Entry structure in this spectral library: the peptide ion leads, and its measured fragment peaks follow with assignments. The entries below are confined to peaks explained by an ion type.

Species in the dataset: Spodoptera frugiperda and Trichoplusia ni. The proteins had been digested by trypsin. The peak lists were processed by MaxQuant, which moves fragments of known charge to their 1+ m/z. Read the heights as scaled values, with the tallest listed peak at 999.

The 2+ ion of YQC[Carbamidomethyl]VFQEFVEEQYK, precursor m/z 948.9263
[120.081,81] "imm(F)"
[133.043,79] "imm(C(cam))"
[136.076,867] "imm(Y)"
[147.113,72] "y1+"
[232.112,259] "C[Carbamidomethyl]V-CO internal"
[258.109,109] "QE internal"
[260.107,226] "C[Carbamidomethyl]V internal"
[264.134,77] "a2+"
[275.103,197] "b2-NH3+"
[276.134,62] "FQ internal"
[289.096,58] "QC[Carbamidomethyl] internal"
[292.130,889] "b2+"
[310.178,182] "y2+"
[369.140,99] "EEQ-H2O internal"
[376.188,76] "EFV internal"
[387.152,95] "EEQ internal"
[405.177,216] "FQE internal"
[420.227,97] "y3-H2O+"
[421.211,122] "y3-NH3+"
[435.134,77] "b3-NH3+"
[438.237,140] "y3+"
[452.160,565] "b3+"
[505.231,54] "EFVE internal"
[535.231,73] "QC[Carbamidomethyl]VF internal"
[549.267,55] "y4-H2O+"
[551.232,79] "b4+"
[552.242,86] "FQEF internal"
[567.277,325] "y4+"
[678.310,65] "y5-H2O+"
[696.322,475] "y5+"
[795.389,310] "y6+"
[942.458,435] "y7+"
[1053.486,82] "y8-H2O+"
[1071.499,449] "y8+"
[1182.530,270] "y9-NH3+"
[1199.568,182] "y9+"
[1329.589,54] "y10-NH3+"
[1346.627,999] "y10+"
[1445.692,97] "y11+"
[1605.723,564] "y12+"
Estimated confidence: 99%

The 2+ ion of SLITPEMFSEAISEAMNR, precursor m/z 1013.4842
[173.129,125] "a2+"
[175.119,24] "y1+"
[187.145,21] "IT-CO internal"
[199.107,43] "TP internal"
[201.124,147] "b2+"
[215.139,91] "IT internal"
[227.103,98] "PE internal"
[289.162,12] "y2+"
[314.208,93] "b3+"
[328.150,34] "TPE internal"
[358.145,76] "PEM internal"
[415.257,78] "b4+"
[420.202,11] "y3+"
[491.240,81] "y4+"
[620.282,24] "y5+"
[707.316,144] "y6+"
[820.397,104] "y7+"
[891.440,153] "y8+"
[1020.481,91] "y9+"
[1107.512,262] "y10+"
[1254.581,327] "y11+"
[1385.618,192] "y12+"
[1496.647,11] "y13-H2O+"
[1514.672,36] "y13+"
[1594.699,34] "y14-NH3+"
[1611.717,999] "y14+"
[1712.769,82] "y15+"
[1713.760,97] "y15+ isotope"
Estimated confidence: 99%

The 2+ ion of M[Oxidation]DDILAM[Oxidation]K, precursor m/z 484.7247
[129.102,851] "y1-H2O+"
[147.113,999] "y1+"
[230.151,307] "y2-CH4SO+"
[263.070,335] "b2+"
[294.148,437] "y2+"
[365.186,795] "y3+"
[378.099,491] "b3+"
[414.270,370] "y4-CH4SO+"
[452.729,867] "p-CH4SO++"
[478.269,471] "y4+"
Estimated confidence: 99%

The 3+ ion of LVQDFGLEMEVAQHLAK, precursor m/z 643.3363
[120.081,86] "imm(F)"
[147.113,66] "y1+"
[185.165,999] "a2+"
[213.160,278] "b2+"
[218.151,125] "y2+"
[228.135,60] "VQ internal"
[244.093,171] "QD internal"
[251.150,55] "HL internal"
[261.091,68] "EM internal"
[263.103,55] "DF internal"
[300.156,72] "GLE internal"
[320.124,185] "DFG internal"
[331.235,80] "y3+"
[391.162,68] "QDF internal"
[433.213,64] "DFGL internal"
[450.246,61] "AQHL internal"
[468.293,230] "y4+"
[513.780,56] "y9++"
[569.294,56] "y10-H2O++"
[578.296,68] "y10++"
[596.352,165] "y5+"
[663.355,105] "y12++"
[667.389,634] "y6+"
[766.459,493] "y7+"
[895.503,587] "y8+"
[1009.508,77] "y9-NH3+"
[1026.543,746] "y9+"
[1137.577,161] "y10-H2O+"
[1155.586,754] "y10+"
[1268.673,230] "y11+"
[1325.694,160] "y12+"
[1472.755,173] "y13+"
[1587.786,212] "y14+"
[1697.829,614] "y15-H2O+"
[1715.855,195] "y15+"
Estimated confidence: 99%